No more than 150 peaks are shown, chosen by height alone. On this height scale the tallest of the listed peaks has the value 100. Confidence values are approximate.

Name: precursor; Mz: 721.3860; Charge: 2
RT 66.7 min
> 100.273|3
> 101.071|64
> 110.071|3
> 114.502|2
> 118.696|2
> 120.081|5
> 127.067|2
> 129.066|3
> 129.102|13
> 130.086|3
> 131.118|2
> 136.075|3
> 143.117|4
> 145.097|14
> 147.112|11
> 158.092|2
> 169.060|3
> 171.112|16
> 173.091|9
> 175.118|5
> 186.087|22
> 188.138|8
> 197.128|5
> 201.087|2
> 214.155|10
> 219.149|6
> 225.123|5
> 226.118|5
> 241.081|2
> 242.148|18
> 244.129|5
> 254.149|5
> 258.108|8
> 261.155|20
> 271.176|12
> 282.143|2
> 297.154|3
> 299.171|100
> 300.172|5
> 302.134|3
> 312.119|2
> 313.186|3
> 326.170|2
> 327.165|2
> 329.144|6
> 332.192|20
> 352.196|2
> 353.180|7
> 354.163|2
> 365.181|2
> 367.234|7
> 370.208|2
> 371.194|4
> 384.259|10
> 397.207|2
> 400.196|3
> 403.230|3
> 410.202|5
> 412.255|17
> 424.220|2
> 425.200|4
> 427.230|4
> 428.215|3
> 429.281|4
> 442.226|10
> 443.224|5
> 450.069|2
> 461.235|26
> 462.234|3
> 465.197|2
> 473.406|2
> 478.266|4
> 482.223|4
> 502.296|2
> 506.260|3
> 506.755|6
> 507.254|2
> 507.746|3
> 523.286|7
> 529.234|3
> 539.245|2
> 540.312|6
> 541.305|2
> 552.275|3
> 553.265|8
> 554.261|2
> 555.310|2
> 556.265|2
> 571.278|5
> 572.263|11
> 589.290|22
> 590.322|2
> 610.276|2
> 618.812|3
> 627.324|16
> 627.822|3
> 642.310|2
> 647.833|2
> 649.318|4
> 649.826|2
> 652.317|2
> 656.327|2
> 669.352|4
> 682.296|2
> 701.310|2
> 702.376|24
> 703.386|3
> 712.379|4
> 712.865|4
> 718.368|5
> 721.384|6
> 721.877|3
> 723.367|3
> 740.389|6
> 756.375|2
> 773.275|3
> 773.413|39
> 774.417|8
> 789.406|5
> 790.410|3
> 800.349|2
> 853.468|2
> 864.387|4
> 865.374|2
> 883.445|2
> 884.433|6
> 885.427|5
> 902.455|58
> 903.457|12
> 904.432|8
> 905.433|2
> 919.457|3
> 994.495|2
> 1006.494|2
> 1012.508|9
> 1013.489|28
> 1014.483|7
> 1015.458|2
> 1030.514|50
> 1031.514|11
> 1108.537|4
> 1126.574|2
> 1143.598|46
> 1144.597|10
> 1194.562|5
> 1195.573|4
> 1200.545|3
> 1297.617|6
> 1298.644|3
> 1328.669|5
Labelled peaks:
y(1) +K: 147.11
y(2) +N: 261.16
y(3) +A: 332.19
y(4) +E: 461.24
y(5) +Q: 589.29
y(6) +L: 702.38
y(7) +A: 773.41
y(8) +E: 902.46
y(9) +Q: 1030.51
y(10) +L: 1143.60
y(12) +GQ: 1328.67
b(2) +LG: 171.11
b(3) +Q: 299.17
b(4) +L: 412.26
b(5) +Q: 540.31
b(6) +E: 669.35
b(7) +A: 740.39
b(8) +L: 853.47
y(1)-H2O: 129.10
y(1)-NH3: 130.09
y(2)-NH3: 244.13
y(4)-H2O: 443.22
y(5)-H2O: 571.28
y(5)-NH3: 572.26
y(9)-H2O: 1012.51
y(9)-NH3: 1013.49
y(9)-H2O²⁺: 506.76
y(10)-NH3: 1126.57
y(11)-H2O²⁺: 627.32
y(12)-NH3²⁺: 656.33
b(3)-NH3: 282.14
b(5)-NH3: 523.29
b(7)-NH3: 723.37
a(2): 143.12
a(3): 271.18
a(4): 384.26
parent-H2O²⁺: 712.38
parent-NH3²⁺: 712.87
parent²⁺: 721.38
int. GQ-CO: 158.09
int. GQ: 186.09
int. EA: 201.09
int. QL-CO: 214.16
int. QL: 242.15
int. QE: 258.11
int. ALQ: 313.19
int. QEA: 329.14
int. LQE-H2O: 353.18
int. QLQ: 370.21
int. LQE: 371.19
int. GQLQ: 427.23
int. LQEA: 442.23
imm Q: 101.07
b(3) isotope: 300.17
y(4) isotope: 462.23
y(9)-H2O²⁺ isotope: 507.25
y(11)-H2O²⁺ isotope: 627.82
y(7) isotope: 774.42
y(8) isotope: 903.46
y(9) isotope: 1031.51
y(10) isotope: 1144.60
Likeliest peptide: LGQLQEALQEANK (high, 99%)
Mods: none | Intensity explained: 73% | Backbone bonds with an ion: 12 of 12 | Protein's organism: Marchantia polymorpha | Precursor neutral mass: 1440.757 Da | Residues the ladder does not order: none
Looks chimeric with: TAEYVHYPPAQDAESVVER/3 at m/z 721.01, with b(2) 173.09, y(1) 175.12, b(3) 302.13, y(3) 403.23, b(4) 465.20, y(4) 502.30, y(6) 718.37, y(7) 789.41, b(7) 864.39, y(8) 904.43

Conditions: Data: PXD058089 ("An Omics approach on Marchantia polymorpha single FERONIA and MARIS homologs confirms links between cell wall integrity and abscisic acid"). Material from Marchantia polymorpha was analysed. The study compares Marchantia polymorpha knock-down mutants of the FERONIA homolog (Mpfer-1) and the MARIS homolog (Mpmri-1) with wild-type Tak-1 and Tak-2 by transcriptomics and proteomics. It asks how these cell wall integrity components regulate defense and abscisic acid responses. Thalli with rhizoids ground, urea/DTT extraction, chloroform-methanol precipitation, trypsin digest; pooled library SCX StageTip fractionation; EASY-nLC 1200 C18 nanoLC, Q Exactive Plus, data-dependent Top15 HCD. The peptides result from digestion with trypsin. Fragmentation by HCD; spectra measured on Q Exactive Plus.